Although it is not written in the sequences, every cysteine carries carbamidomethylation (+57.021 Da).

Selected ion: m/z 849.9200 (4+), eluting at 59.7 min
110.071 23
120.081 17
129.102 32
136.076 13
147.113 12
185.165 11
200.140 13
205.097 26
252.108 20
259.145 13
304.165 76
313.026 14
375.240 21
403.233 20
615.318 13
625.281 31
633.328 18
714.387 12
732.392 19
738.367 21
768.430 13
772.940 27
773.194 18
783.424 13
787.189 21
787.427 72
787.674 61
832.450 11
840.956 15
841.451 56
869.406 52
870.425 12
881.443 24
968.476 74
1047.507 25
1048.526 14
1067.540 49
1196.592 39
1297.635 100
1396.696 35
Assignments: immonium F 120.081, y1-H2O 129.102, immonium Y 136.076, y1 147.113, internal-FGV 304.165, internal-FGVV 403.233, y5 625.281, y6 738.367, y7 869.406, y8 968.476, y9 1067.540, y10 1196.592, y11 1297.635, y12 1396.696
Potential peptides: {"(+42.01)-NCGETELREYFKKFGVVTEVVMIYDAEK": 0.90}
Mods: acetylation on the N-terminus | Formula: C152H234N36O48S2 | Precursor mass error: +2.7 ppm | Intensity explained: 49% | Cleavages seen: 9 of 27 | Protein match: DAZ-associated protein 1 (DAZAP1, Q96EP5) | Protein positions: 123-150 | Order not shown by the fragments: N1-V16, Y24-E27

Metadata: Source species: Homo sapiens. Fragmentation used: HCD.